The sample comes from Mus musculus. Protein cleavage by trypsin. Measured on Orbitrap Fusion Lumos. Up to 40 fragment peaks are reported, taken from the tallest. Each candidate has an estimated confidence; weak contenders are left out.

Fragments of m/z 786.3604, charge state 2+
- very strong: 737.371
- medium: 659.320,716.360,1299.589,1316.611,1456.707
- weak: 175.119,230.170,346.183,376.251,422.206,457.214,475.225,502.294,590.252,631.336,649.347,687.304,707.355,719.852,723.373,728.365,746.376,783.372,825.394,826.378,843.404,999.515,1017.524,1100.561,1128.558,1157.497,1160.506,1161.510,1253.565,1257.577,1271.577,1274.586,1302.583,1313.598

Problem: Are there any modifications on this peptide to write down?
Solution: Yes, the following: a TMTpro tag on the N-terminus and phosphorylation on S3.

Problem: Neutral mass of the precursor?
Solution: Evaluating 2 × (m/z − 1.00728) gives 1570.706 Da.

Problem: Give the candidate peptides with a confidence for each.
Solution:
  [TMTpro]-AGS[Phospho]EPRDEGGGR [99%]

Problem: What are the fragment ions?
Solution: y_1 175.119, y_4 346.183, b_1 376.251, y_8^2 422.206, y_5-18 457.214, y_5 475.225, b_3-98 502.294, y_6 590.252, b_4-98 631.336, p-98^2 737.371, y_8-18 825.394, y_8 843.404, b_7-98 999.515, b_8-98 1128.558

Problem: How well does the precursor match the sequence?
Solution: By calculation the m/z is 786.3604, which means an error of +0.1 ppm.

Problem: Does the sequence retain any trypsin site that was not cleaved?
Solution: 1; cleavage was missed after R6.

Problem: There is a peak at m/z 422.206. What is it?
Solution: The annotation at m/z 422.206 is y_8^2, which stands for the last 8 residues (PRDEGGGR), charge 2+.